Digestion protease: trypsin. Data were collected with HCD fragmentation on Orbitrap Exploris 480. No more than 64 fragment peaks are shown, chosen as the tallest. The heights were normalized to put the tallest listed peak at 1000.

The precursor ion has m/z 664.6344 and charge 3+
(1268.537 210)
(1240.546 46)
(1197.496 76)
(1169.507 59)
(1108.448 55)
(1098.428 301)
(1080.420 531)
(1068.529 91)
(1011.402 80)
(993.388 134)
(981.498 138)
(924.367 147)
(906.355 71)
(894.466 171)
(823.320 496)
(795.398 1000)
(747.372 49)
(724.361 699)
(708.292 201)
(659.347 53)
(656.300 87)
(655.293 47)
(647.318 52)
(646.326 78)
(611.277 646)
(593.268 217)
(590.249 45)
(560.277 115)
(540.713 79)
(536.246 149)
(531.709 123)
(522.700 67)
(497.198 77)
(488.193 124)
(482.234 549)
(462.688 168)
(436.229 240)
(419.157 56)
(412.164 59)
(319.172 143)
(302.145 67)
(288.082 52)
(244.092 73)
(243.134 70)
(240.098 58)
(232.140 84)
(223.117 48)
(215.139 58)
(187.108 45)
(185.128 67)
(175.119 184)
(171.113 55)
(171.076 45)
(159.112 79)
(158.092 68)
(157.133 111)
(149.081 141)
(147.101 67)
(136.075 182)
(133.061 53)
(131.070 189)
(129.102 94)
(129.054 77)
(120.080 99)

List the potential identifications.
RDTYGN[+0.9840]DTSSVALEYSGR [0.98]

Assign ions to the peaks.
{"imm. Y": 136.075, "AL-28 internal": 157.133, "y1-17": 158.092, "SV-28 internal": 159.112, "VA internal": 171.113, "y1": 175.119, "AL internal": 185.128, "SV internal": 187.108, "LE-28 internal": 215.139, "y2": 232.140, "LE internal": 243.134, "GN[+0.9840]D internal": 288.082, "y3-17": 302.145, "y3": 319.172, "b7^2": 412.164, "b8^2": 462.688, "y4": 482.234, "b9-18^2": 497.198, "b4": 536.246, "b10-18^2": 540.713, "b11-18^2": 590.249, "b5": 593.268, "y5": 611.277, "b6": 708.292, "y6": 724.361, "y7": 795.398, "b7": 823.320, "y8": 894.466, "b8-18": 906.355, "b8": 924.367, "y9": 981.498, "b9-18": 993.388, "b9": 1011.402, "y10": 1068.529, "b10-18": 1080.420, "b10": 1098.428, "a11": 1169.507, "b11": 1197.496, "a12": 1240.546, "b12": 1268.537}